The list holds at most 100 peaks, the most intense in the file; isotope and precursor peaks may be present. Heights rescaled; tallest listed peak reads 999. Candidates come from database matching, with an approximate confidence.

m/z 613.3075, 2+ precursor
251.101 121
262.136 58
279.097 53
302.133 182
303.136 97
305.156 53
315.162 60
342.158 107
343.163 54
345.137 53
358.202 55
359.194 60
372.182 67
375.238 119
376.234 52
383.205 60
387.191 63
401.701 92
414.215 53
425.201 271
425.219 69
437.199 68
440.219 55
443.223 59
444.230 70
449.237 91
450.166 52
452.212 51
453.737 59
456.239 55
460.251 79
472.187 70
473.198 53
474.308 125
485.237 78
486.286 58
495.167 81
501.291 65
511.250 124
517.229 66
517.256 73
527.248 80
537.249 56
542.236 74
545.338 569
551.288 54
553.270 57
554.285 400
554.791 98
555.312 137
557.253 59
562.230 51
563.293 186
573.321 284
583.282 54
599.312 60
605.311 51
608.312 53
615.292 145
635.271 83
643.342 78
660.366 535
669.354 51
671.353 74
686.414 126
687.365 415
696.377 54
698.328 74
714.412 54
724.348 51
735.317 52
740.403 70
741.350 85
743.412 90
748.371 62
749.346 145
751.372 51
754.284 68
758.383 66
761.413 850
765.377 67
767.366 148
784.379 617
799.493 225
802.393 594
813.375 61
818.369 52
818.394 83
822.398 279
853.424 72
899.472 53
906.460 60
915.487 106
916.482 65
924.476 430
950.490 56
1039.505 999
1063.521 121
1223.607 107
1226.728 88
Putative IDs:
  SVDYTDAVSLR - 0.99
PTMs: none
Chemical formula: C52H84N14O20
Calculated mass: 1224.5986 Da
Backbone bonds with an ion: 7 of 10
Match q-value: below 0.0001
Source protein: Putative ribosomal RNA-processing protein 12 (rrp12, Q9C0X8)
Species: Schizosaccharomyces pombe
Neutral mass: 1224.600 Da
Stretches of unproven order: S1-V2, S9-R11
Ions assigned: y3 375.238 | y4 474.308 | y5 545.338 | y6 660.366 | y7 761.413 | y8 924.476 | y9 1039.505 | b3 302.133 | y3-NH3 358.202 | y6-NH3 643.342 | y7-H2O 743.412 | y8-H2O 906.460 | y8-H2O^2+ 453.737 | y9-H2O^2+ 511.250 | int DYTD 495.167

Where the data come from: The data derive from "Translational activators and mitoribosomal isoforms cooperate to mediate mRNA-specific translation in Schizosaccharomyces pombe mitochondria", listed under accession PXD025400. Sample origin: Schizosaccharomyces pombe 927. Recorded for this sample: material: mitochondria; extract: anti-cMyc immunoprecipitate. Digestion of the proteins employed trypsin. Mass spectrometer used: timsTOF Pro.